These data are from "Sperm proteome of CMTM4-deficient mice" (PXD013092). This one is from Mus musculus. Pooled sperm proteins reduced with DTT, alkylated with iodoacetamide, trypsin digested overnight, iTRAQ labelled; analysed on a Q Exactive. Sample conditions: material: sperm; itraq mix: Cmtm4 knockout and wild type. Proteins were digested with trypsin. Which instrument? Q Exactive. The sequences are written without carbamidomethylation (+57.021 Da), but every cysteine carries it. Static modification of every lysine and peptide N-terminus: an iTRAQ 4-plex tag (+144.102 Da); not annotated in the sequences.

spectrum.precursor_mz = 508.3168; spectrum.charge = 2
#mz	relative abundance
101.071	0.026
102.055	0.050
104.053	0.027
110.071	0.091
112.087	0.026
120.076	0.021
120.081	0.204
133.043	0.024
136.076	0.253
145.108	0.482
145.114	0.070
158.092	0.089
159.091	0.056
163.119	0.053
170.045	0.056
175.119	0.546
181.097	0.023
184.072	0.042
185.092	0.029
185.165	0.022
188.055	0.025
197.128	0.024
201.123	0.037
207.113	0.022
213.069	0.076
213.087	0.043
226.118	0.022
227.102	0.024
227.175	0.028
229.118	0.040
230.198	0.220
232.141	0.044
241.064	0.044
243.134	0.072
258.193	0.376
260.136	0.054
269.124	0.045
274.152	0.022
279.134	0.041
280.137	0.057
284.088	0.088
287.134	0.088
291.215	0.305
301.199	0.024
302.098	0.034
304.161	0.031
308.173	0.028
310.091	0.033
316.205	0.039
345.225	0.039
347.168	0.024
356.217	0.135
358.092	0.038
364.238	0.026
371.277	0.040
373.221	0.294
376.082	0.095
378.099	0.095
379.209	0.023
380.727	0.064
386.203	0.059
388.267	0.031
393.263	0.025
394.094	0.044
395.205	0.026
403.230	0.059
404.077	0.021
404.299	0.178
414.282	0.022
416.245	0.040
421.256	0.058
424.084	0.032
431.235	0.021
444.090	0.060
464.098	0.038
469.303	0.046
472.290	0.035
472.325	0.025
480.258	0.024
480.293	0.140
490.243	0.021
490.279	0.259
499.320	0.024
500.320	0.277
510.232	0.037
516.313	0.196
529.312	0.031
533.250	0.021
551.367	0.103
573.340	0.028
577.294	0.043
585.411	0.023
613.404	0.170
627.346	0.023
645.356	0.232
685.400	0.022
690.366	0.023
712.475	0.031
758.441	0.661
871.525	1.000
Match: LLEIVER (tentative, 60%); LLEVIER (doubtful, 10%)
The peaks leave doubt about the order of one residue pair.
Assignments under the best match: E immonium at 102.055 | R-NH3 immonium at 112.087 | intact tag at 145.108 | y(1)-NH3 at 158.092 | y(1) at 175.119 | a(1) at 230.198 | b(1) at 258.193 | y(2)-NH3 at 287.134 | y(2) at 304.161 | internal LEI at 356.217 | b(2) at 371.277 | y(3)-NH3 at 386.203 | y(3) at 403.230 | a(3) at 472.325 | b(3) at 500.320 | y(4) at 516.313 | a(4) at 585.411 | b(4) at 613.404 | y(5)-H2O at 627.346 | y(5) at 645.356 | b(5) at 712.475 | y(6) at 758.441